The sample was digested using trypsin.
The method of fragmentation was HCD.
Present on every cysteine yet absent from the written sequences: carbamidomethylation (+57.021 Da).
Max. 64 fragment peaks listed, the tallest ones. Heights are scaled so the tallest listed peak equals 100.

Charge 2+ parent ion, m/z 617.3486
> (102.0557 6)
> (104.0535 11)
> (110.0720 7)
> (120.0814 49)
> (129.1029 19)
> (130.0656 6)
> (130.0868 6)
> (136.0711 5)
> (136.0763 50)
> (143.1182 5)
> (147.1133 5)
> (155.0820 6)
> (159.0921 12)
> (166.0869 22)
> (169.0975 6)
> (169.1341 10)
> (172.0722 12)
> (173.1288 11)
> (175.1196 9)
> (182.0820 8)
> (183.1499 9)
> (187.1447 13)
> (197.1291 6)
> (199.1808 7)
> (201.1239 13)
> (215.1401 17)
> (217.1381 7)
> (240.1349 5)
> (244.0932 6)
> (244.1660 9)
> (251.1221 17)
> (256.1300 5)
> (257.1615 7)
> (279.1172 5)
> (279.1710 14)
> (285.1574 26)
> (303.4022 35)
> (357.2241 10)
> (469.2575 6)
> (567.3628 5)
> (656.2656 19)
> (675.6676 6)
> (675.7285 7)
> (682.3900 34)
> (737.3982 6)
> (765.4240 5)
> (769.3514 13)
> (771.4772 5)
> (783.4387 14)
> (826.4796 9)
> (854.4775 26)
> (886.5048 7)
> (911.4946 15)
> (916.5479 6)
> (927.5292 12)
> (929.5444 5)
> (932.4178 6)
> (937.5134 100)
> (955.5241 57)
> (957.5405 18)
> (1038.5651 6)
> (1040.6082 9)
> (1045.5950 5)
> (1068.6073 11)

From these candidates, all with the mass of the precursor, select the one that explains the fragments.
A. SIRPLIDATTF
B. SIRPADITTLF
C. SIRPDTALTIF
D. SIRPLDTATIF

Candidate D, SIRPLDTATIF. Series b and y, matched ions: 5 for A, 7 for B, 8 for C and 10 for D.

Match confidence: 0.99
Peak assignments:
- y1, 166.0869
- y2, 279.1710
- b2, 201.1239
- b3, 357.2241
- b5, 567.3628
- b6, 682.3900
- b7, 783.4387
- b8, 854.4775
- b9, 955.5241
- b10, 1068.6073
- b7-18, 765.4240
- b9-18, 937.5134
- b9-18^2, 469.2575
- a2, 173.1288
- a8, 826.4796
- a9, 927.5292
- a10, 1040.6082
- internal-TI-28, 187.1447
- internal-TI-18, 197.1291
- internal-TI, 215.1401
- F immonium, 120.0814